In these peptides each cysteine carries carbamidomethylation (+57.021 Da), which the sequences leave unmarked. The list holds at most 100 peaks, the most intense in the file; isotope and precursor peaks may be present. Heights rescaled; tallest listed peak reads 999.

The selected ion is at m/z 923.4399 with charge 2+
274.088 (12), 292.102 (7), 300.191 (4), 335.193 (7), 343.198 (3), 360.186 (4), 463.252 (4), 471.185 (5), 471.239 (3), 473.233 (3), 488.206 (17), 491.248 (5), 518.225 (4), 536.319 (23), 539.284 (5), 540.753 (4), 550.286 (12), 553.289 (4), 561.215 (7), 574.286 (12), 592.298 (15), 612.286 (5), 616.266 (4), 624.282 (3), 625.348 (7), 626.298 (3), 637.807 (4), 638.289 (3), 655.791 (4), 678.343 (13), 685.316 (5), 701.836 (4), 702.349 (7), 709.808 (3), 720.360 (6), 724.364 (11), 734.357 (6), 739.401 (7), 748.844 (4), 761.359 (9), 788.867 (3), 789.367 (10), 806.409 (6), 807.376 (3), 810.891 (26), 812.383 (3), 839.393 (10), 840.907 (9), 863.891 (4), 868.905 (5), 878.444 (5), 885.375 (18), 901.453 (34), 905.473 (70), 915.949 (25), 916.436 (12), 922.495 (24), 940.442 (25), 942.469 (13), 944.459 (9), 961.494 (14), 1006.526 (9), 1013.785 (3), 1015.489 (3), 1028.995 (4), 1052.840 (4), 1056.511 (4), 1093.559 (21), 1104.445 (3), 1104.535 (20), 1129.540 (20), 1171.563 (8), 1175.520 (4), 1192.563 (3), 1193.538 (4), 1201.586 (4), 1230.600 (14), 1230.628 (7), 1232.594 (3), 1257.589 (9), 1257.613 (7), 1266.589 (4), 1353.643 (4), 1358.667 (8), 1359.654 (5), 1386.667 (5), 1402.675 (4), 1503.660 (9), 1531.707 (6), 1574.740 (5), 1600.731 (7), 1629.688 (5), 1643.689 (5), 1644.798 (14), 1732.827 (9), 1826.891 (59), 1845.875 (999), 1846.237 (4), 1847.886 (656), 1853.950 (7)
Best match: RESDGAPGDLTSLENER
Confidence: uncertain
Annotated peaks: 885.38 b9, 488.21 b4, 1230.60 y11, 961.49 y8, 944.46 y8-NH3, 1358.67 y13, 471.19 b4-NH3, 616.27 b6

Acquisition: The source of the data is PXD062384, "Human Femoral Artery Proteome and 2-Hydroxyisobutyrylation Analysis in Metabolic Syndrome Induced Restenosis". The sample was taken from Homo sapiens. Protease: trypsin. The mass spectrometer was timsTOF Pro. These are deconvoluted peaks, so an ion of higher charge, the precursor included, can appear at its 1+ m/z.